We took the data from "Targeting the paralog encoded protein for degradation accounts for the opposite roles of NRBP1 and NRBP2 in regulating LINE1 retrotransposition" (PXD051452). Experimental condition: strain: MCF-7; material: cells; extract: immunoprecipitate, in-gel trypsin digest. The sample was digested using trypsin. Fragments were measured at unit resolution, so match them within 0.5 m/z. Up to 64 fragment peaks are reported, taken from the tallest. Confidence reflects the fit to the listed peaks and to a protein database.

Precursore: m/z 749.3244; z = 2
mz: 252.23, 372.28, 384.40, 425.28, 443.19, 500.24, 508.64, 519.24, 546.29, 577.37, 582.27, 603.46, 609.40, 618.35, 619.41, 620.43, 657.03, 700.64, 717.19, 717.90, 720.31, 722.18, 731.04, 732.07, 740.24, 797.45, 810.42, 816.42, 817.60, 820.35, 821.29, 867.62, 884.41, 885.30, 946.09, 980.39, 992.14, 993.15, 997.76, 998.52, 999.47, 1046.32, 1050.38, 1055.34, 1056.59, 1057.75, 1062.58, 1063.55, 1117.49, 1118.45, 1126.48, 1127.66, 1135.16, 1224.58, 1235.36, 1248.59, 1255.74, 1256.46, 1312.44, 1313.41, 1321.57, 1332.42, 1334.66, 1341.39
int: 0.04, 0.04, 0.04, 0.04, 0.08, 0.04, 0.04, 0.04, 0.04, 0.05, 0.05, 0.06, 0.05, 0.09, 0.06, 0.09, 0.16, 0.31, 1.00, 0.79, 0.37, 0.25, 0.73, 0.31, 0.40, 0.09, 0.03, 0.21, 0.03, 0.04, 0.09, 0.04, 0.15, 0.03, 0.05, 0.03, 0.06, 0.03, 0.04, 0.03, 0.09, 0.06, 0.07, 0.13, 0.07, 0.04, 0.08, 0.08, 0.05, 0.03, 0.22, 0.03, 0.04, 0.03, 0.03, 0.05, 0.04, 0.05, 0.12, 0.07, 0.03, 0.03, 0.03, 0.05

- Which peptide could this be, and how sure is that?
  1. GKGEAGNSDSM[Oxidation]C[Carbamidomethyl]LR: very strong, 99%

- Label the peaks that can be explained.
  372.28 (b4), 425.28 (b5-H2O), 443.19 (b5), 500.24 (b6), 577.37 (y4-H2O), 657.03 (y12^2), 740.24 (precursor-H2O^2), 797.45 (y6), 816.42 (b9), 817.60 (b9+i), 884.41 (y7), 980.39 (y8-H2O), 1050.38 (b11), 1055.34 (y9), 1126.48 (y10), 1127.66 (y10+i), 1312.44 (y12), 1313.41 (y12+i)